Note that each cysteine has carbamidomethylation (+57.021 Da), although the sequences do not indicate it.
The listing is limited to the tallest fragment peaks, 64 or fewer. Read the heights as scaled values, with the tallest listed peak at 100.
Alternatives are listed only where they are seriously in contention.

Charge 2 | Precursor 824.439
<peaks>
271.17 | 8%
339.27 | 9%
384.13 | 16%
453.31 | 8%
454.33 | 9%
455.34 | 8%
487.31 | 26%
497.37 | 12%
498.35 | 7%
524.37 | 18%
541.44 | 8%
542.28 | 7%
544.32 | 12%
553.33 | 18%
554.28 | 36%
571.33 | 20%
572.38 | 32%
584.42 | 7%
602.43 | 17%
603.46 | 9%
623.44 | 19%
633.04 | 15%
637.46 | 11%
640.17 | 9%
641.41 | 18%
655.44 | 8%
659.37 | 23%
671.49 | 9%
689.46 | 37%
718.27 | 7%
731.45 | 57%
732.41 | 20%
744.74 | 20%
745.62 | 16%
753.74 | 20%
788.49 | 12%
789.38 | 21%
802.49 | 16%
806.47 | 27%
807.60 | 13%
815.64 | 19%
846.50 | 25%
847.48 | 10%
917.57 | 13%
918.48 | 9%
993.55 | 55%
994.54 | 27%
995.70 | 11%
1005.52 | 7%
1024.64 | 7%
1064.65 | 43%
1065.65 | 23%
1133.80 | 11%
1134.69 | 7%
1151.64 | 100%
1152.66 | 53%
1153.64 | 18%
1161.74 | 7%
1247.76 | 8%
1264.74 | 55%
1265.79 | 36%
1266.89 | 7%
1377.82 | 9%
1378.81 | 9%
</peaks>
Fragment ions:
- y4, 487.31
- y5 +D, 602.43
- y6 +E, 731.45
- y7 +D, 846.50
- y8 +F, 993.55
- y9 +A, 1064.65
- y10 +S, 1151.64
- y11 +L, 1264.74
- y11(2+), 633.04
- y12 +I, 1377.82
- y12(2+), 689.46
- y13(2+) +Q, 753.74
- b3 +AAQ, 271.17
- b5 +IL, 497.37
- b7 +SA, 655.44
- b8 +F, 802.49
- b9 +D, 917.57
- b11 +ED, 1161.74
- y11-NH3, 1247.76
- b7-H2O, 637.46
- prec-H2O(2+), 815.64
- y5+i, 603.46
- y6+i, 732.41
- y7+i, 847.48
- y8+i, 994.54
- y9+i, 1065.65
- y10+i, 1152.66
- y11+i, 1265.79
- y12+i, 1378.81
Best match: AAQILSAFDEDLARK
How sure: almost certain, 99%
Mods: none
Molecular formula: C72H118N20O24
From protein: N5-carboxyaminoimidazole ribonucleotide mutase (purE, P12044)
Location: 128-142
Species: Bacillus subtilis
Neutral mass: 1646.863 Da
Termini: one end was not made by the enzyme
Order not fixed by the main ion series: L12-K15

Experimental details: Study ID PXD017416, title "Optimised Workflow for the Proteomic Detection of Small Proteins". Species: Bacillus subtilis subsp. subtilis str. 168. Conditions of this sample: strain: 168 trp+; material: cells (intracellular proteins); extract: Lys-C digest; method: LTQ Orbitrap Elite, CID. Fragmentation mode: CID. Fragment tolerance: 0.5 m/z.